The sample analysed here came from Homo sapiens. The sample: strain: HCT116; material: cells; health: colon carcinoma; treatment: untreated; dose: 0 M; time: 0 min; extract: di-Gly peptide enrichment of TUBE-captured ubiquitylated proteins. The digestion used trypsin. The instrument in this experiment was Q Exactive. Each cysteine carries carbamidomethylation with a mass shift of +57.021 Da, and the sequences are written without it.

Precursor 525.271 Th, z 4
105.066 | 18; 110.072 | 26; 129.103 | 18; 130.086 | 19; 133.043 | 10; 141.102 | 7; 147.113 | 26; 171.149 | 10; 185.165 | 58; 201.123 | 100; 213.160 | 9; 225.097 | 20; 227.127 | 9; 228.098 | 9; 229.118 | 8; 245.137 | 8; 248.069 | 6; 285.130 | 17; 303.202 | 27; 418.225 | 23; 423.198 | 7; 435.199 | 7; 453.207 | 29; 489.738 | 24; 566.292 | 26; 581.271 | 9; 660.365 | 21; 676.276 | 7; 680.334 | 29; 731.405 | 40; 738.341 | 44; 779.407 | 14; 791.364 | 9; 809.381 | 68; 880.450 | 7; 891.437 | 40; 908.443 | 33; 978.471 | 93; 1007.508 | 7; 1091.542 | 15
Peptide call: DLSHIGDAVVISCAK(gg)DGVK (confidence 99%)
Molecular formula: C88H148N26O31S | Backbone bonds with an ion: 14 of 18 | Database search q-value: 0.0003 | Source protein: Proliferating cell nuclear antigen (PCNA, P12004) | Organism: Homo sapiens | Observed mass: 2097.055 Da | Order not fixed by the main ion series: D1-L2, S3-H4, G6-D7, G17-V18
Fragment matches:
147.113 y1
303.202 y3
418.225 y4
660.365 y5
731.405 y6
891.437 y7
978.471 y8
489.738 y8 2+
1091.542 y9
229.118 b2
453.207 b4
566.292 b5
738.341 b7
809.381 b8
908.443 b9
1007.508 b10
129.103 y1-H2O
130.086 y1-NH3
435.199 b4-H2O
791.364 b8-H2O
201.123 a2
880.450 a9
185.165 int VI-CO
213.160 int VI
225.097 int SH
248.069 int SC
423.198 int HIGD
110.072 imm H
133.043 imm C(cam)